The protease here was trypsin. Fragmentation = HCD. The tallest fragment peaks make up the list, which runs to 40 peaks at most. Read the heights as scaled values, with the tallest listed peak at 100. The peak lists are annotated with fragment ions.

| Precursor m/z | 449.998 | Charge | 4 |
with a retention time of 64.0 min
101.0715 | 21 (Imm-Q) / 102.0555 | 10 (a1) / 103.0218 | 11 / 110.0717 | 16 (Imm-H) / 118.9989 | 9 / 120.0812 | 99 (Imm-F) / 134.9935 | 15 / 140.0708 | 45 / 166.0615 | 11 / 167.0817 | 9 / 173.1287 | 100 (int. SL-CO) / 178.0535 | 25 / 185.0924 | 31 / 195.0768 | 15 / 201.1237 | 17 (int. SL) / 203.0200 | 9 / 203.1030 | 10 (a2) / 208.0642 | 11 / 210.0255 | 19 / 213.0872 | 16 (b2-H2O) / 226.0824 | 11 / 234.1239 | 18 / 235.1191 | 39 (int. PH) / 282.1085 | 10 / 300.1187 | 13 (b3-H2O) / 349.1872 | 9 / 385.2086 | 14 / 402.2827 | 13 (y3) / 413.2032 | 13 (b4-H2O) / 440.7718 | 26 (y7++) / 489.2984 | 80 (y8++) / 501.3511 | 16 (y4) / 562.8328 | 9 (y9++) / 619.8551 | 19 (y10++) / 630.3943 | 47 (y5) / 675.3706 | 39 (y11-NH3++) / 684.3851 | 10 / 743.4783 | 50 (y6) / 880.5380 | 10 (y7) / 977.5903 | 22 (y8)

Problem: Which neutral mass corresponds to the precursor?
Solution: It is 1795.963 Da, since (m/z − 1.00728) × 4 gives that value.

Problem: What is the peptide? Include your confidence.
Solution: {"ETSLQNFPHIEVVRK": "very high, 99%"}